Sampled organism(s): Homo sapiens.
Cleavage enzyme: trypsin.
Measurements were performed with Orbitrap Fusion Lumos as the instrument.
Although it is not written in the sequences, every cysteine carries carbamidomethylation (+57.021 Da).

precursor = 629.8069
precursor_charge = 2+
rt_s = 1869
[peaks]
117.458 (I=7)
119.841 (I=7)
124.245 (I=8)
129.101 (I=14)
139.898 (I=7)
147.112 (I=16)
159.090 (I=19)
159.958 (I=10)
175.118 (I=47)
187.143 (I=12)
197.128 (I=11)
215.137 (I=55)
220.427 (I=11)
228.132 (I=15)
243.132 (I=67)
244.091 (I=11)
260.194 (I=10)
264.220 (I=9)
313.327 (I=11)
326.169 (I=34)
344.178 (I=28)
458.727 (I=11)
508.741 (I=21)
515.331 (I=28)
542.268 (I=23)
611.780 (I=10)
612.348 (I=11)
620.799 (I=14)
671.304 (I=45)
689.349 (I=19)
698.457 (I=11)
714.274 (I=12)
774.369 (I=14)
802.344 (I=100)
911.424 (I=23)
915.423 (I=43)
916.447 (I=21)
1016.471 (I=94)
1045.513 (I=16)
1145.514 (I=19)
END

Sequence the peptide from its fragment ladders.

The precursor is at m/z 629.8069, its charge is 2+, and its neutral mass is 1257.599 Da.

y-ion series, C-terminus onward, starting at 19.018 (water plus a proton):
y1 175.118: +156.100 = R
y? 542.268: +367.150 = a stretch of undetermined residues
y? 671.304: +129.036 = E
y? 802.344: +131.040 = M
y? 915.423: +113.079 = L/I
y? 1016.471: +101.048 = T
y? 1145.514: +129.043 = E
MH+ exceeds the last y ion by 113.09, corresponding to L/I

The b series is read from the N-terminus and starts from a proton (1.007):
b2 243.132: +242.125 = maybe E + L/I, or K + N; order not shown
b3 344.178: +101.046 = T

From these steps alone: LETLME{367.150}R. Each L may be isoleucine.

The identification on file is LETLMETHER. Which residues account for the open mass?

The gap of 367.150 is THE, calculated 367.149.
Total: 1257.602 Da calculated, 1257.599 Da from the precursor.

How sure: secure
Labelled peaks:
802.344 y6
1016.471 y8
243.132 b2
215.137 a2
175.118 y1
671.304 y5
915.423 y7
326.169 b3-H2O
344.178 b3
542.268 y4
508.741 y8++
1145.514 y9
620.799 parent-H2O++